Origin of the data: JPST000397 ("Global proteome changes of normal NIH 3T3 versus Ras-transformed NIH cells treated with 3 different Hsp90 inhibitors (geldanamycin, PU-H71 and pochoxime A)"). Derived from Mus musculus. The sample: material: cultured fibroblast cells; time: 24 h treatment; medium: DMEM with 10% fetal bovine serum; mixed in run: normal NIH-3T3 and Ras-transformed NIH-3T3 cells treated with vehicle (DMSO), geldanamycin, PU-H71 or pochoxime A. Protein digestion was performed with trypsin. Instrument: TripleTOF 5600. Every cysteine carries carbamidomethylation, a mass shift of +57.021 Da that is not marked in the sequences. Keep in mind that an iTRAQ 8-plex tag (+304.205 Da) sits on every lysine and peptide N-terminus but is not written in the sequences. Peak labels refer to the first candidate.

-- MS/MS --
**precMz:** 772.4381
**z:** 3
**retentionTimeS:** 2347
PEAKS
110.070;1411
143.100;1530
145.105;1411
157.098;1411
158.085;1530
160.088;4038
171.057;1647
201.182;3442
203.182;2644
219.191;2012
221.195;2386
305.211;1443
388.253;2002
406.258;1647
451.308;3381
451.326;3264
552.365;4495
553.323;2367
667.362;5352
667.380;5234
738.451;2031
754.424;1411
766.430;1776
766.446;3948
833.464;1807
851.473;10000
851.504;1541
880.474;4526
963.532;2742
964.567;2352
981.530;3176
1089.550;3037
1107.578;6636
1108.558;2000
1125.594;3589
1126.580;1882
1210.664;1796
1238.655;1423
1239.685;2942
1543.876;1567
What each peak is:
451.33	y1 +K
552.37	y2 +T
754.42	y4 +SD
851.47	y5 +P
964.57	y6 +L
406.26	b1 +T
553.32	b2 +F
667.38	b3 +N
766.45	b4 +V
880.47	b5 +N
981.53	b6 +T
1125.59	b8 +GS
1238.66	b9 +L
833.46	y5-H2O
963.53	b6-H2O
1107.58	b8-H2O
1108.56	b8-NH3
1543.88	b12-H2O
1210.66	a9
766.43	p-H2O³⁺
305.21	intact tag
Best hit: TFNVNTGSLLLPSDTK
Conf.: secure
From protein: X-ray repair cross-complementing protein 6 (Xrcc6, P23475); Taxon: Mus musculus